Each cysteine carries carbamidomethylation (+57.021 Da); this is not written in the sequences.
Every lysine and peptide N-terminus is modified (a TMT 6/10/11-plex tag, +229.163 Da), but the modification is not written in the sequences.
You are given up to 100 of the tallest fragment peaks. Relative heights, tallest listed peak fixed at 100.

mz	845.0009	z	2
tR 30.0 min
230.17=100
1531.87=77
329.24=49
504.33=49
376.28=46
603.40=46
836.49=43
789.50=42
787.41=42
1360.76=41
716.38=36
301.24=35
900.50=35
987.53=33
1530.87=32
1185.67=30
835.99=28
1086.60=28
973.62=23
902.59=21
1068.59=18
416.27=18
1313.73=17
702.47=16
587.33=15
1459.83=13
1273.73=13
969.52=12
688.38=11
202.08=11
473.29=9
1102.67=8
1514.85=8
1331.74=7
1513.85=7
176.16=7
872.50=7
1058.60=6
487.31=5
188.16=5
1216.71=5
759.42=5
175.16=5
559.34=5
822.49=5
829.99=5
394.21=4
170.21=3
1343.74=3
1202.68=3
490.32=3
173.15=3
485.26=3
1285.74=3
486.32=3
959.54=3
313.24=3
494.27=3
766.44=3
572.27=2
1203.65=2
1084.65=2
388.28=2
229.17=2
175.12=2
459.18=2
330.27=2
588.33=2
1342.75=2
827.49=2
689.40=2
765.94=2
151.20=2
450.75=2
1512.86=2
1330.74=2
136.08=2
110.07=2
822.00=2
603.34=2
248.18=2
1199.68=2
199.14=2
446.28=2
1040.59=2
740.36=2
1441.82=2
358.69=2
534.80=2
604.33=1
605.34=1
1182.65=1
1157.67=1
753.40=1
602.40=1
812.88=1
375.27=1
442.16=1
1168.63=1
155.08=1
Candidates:
1) VSGNEALSVVQK (confident)
Protein match: tRNA modification GTPase MnmE (mnmE, A0A411DKM1)
Position in protein: 23-34
Precursor neutral mass: 1687.987 Da
Stretches of unproven order: none
Fragment annotation:
int VV	199.14
tag ion	230.17
a1	301.24
b1	329.24
y1	376.28
a2	388.28
b2	416.27
b3	473.29
y2-H2O	486.32
y2	504.33
a4	559.34
b4	587.33
y3	603.40
a5	688.38
y4	702.47
b5	716.38
a6	759.42
b6	787.41
y5	789.50
precursor-H2O²⁺	835.99
precursor-NH3²⁺	836.49
a7	872.50
b7	900.50
y6	902.59
a8	959.54
b8-H2O	969.52
y7	973.62
b8	987.53
a9	1058.60
b9-H2O	1068.59
y8-H2O	1084.65
b9	1086.60
y8	1102.67
a10	1157.67
b10-NH3	1168.63
b10	1185.67
y9-NH3	1199.68
y9	1216.71
y10	1273.73
b11	1313.73
y11-H2O	1342.75
y11-NH3	1343.74
y11	1360.76

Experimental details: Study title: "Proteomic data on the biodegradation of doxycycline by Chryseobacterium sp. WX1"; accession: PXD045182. Sample from Chryseobacterium sp. P567. Recorded for this sample: strain: WX1; material: cells; time: 24 h; medium: doxycycline degradation medium. Digestion was done with trypsin. Fragmentation: HCD; instrument: Orbitrap Exploris 480.